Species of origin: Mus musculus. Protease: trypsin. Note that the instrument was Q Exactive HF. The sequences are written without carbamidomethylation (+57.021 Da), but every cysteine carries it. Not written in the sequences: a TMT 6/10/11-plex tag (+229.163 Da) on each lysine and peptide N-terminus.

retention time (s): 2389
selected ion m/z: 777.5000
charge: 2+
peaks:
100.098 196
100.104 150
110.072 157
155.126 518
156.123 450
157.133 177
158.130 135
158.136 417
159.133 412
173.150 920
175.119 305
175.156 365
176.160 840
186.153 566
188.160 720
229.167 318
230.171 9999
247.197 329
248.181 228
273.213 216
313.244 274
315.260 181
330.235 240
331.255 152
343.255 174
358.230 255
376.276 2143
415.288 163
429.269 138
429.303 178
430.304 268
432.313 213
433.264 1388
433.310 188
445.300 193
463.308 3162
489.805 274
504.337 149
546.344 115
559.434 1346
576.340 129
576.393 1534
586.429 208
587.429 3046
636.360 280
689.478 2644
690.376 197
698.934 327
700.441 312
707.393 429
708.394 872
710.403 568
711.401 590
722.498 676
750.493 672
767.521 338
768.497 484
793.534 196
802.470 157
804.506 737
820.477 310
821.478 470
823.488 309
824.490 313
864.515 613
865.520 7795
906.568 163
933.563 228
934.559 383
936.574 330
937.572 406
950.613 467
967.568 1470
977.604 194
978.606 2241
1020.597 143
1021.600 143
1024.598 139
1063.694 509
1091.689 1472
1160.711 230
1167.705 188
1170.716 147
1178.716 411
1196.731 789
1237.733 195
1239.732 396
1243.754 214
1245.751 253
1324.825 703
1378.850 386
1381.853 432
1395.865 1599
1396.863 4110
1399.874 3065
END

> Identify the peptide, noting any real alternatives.
KYDIISK
Match confidence: 99%
Lower-ranked matches: nothing close

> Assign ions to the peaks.
- 230.17: whole tag
- 376.28: y(1)
- 445.30: y(2)-H2O
- 463.31: y(2)
- 489.81: b(4)^2
- 546.34: b(5)^2
- 559.43: a(1)
- 576.39: y(3)
- 587.43: b(1)
- 689.48: y(4)
- 722.50: a(2)
- 750.49: b(2)
- 768.50: p-H2O^2
- 804.51: y(5)
- 865.52: b(3)
- 950.61: a(4)
- 967.57: y(6)
- 978.61: b(4)
- 1063.69: a(5)
- 1091.69: b(5)
- 1160.71: b(6)-H2O
- 1178.72: b(6)